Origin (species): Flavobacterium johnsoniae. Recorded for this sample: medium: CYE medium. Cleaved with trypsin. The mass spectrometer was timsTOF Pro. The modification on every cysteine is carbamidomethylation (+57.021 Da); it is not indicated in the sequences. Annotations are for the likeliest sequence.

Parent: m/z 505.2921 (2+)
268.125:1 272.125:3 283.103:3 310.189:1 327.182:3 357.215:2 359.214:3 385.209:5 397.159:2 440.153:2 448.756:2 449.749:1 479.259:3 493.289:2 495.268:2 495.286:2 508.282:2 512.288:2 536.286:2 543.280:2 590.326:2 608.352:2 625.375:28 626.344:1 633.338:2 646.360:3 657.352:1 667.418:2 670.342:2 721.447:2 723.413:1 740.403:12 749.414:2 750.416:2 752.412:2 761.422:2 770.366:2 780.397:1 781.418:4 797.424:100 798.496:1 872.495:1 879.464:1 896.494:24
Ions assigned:
y4+ 512.288
y5+ +I 625.375
y6+ +D 740.403
y7+ +G 797.424
y8+ +V 896.494
y8++ 448.756
b4+ 385.209
y4-NH3+ 495.268
y5-NH3+ 608.352
y7-NH3+ 780.397
y8-NH3+ 879.464
a4+ 357.215
internal-VGD 272.125
internal-DILH 479.259
What it could be:
- IVGDILHSR 99%
Calculated mass: 1008.5716 Da; Precursor mass error: -2.0 ppm; Share of listed intensity explained: 76%; Protein: Aspartate carbamoyltransferase catalytic subunit (pyrB, A5FB79); Protein positions: 162-170; Protein's organism: Flavobacterium johnsoniae